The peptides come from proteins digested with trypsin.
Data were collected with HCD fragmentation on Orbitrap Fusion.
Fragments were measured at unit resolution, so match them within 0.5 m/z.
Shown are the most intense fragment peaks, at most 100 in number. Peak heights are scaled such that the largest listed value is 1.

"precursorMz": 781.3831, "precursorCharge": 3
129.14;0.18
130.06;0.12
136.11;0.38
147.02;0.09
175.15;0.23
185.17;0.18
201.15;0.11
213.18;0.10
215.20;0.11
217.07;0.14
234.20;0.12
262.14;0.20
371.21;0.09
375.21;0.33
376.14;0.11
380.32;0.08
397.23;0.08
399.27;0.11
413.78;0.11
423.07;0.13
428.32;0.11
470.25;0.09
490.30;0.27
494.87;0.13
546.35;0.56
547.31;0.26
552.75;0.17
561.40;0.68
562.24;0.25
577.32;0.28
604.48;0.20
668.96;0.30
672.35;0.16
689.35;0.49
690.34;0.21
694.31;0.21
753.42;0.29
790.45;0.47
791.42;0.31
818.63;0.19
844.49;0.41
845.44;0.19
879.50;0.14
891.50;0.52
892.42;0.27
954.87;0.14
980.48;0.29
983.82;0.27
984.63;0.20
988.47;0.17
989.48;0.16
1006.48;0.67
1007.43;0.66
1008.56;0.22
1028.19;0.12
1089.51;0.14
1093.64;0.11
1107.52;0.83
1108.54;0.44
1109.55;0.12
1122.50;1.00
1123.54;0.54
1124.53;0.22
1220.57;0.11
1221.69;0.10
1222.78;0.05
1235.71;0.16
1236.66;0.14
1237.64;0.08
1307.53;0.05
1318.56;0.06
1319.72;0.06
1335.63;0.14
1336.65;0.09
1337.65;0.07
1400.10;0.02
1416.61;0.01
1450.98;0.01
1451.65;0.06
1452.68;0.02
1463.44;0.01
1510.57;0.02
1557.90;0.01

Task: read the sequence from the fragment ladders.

The precursor's neutral mass is 2341.127 Da, given m/z 781.3831 and charge 3+.

y ions in order from the C-terminus, measured from water plus a proton (19.018):
y1 175.15: +156.13 = R
y2 262.14: +86.99 = S
y3 375.21: +113.07 = L/I
y4 490.30: +115.09 = D
y5 561.40: +71.10 = A
y6 689.35: +127.95 = K/Q
y7 790.45: +101.10 = T
y8 891.50: +101.05 = T
y9 1006.48: +114.98 = D
y10 1107.52: +101.04 = T
y11 1220.57: +113.05 = L/I
y12 1335.63: +115.06 = D
From the final y ion to the whole peptide (MH+): 1006.50 = a gap, left open

b series (read from the N-terminus; start 1.007, a proton):
b ion 399.27: +398.26 = a gap, left open
b ion 546.35: +147.08 = F
b ion 844.49: +298.14 = a gap, left open
b ion 1122.50: +278.01 = a gap that fits D + Y, or F + M, or M + M(+15.99) (order open)
b ion 1235.71: +113.21 = L/I
b ion 1451.65: +215.94 = a gap that fits C + L/I, or D + T, or E + S (order open)

b 844.49 plus y 1335.63 differs from the neutral mass plus two protons by 163.02 = Y

Together the steps give [398.26]F[298.14]YDLTDTT(K/Q)ADLSR, with each open stretch written as its mass. L is written for L/I.

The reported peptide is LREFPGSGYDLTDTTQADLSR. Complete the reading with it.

398.26: LRE, 398.228 by calculation
298.14: PGSG, 298.128 by calculation
Its calculated mass is 2341.119 Da, and the precursor gives 2341.127.

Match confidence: confident
Assignments: imm Y = 136.11; y1 = 175.15; y2 = 262.14; a3 = 371.21; y3 = 375.21; y3 isotope = 376.14; b3 = 399.27; b8(2+) = 423.07; y4 = 490.30; b4 = 546.35; b4 isotope = 547.31; b10-H2O(2+) = 552.75; y5 = 561.40; y5 isotope = 562.24; y6-NH3 or a6 = 672.35; y6 = 689.35; y6 isotope = 690.34; y7 = 790.45; y7 isotope = 791.42; b15-H2O(2+) = 818.63; b8 = 844.49; b8 isotope = 845.44; y8 = 891.50; y8 isotope = 892.42; y9-H2O = 988.47; y9 = 1006.48; y19-H2O(2+) = 1028.19; y10-H2O = 1089.51; y10 = 1107.52; y10 isotope = 1108.54; b10 = 1122.50; b10 isotope = 1123.54; y11 = 1220.57; y11 isotope = 1221.69; b11 = 1235.71; b11 isotope = 1236.66; y12 = 1335.63; b13 = 1451.65; b13 isotope = 1452.68